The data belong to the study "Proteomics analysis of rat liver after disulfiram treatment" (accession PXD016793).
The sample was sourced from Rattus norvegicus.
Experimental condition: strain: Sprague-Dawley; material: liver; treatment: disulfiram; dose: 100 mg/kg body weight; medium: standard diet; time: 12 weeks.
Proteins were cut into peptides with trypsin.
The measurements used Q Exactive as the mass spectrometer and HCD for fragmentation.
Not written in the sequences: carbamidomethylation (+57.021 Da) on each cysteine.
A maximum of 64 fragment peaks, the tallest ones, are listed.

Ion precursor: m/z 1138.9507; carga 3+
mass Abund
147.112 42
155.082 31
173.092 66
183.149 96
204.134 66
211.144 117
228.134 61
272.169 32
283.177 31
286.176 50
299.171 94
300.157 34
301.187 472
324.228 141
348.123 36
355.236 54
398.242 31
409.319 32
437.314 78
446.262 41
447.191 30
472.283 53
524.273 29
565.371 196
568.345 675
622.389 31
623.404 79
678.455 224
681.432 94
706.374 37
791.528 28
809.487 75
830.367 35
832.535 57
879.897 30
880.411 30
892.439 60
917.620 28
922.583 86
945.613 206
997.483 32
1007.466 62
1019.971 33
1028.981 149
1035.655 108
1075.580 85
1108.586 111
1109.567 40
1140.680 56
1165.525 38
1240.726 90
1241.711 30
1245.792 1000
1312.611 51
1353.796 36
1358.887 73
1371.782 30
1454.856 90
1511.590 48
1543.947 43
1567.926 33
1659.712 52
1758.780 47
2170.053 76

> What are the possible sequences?
TLKESFGEDTGFM(+15.99)AEVLNAIPILLQIPGLPGK
Posterior probability: 0.99

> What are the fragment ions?
147.112 y1 | 204.134 y2 | 301.187 y3 | 568.345 y6 | 681.432 y7 | 809.487 y8 | 922.583 y9 | 1035.655 y10 | 1245.792 y12 | 623.404 y12++ | 1358.887 y13 | 1543.947 y15 | 472.283 b4 | 706.374 b6 | 892.439 b8 | 1007.466 b9 | 1165.525 b11 | 1312.611 b12 | 1659.712 b15 | 830.367 b15++ | 1758.780 b16 | 879.897 b16++ | 1028.981 b19++ | 2170.053 b20 | 283.177 y3-H2O | 1019.971 b19-H2O++ | 155.082 int. PG | 183.149 int. IP-CO | 211.144 int. IP | 228.134 int. LN | 299.171 int. LNA | 300.157 int. AEV | 324.228 int. IPI | 348.123 int. M(+15.99)AE | 355.236 int. LLQ | 398.242 int. VLNA | 437.314 int. IPIL | 447.191 int. M(+15.99)AEV | 565.371 int. PILLQ | 678.455 int. PILLQI

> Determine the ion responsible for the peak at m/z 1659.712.
At m/z 1659.712: b15, corresponding to the first 15 residues (TLKESFGEDTGFMAE), charge 1+.

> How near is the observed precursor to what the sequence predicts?
Calculated m/z: 1138.9458; error: +4.3 ppm.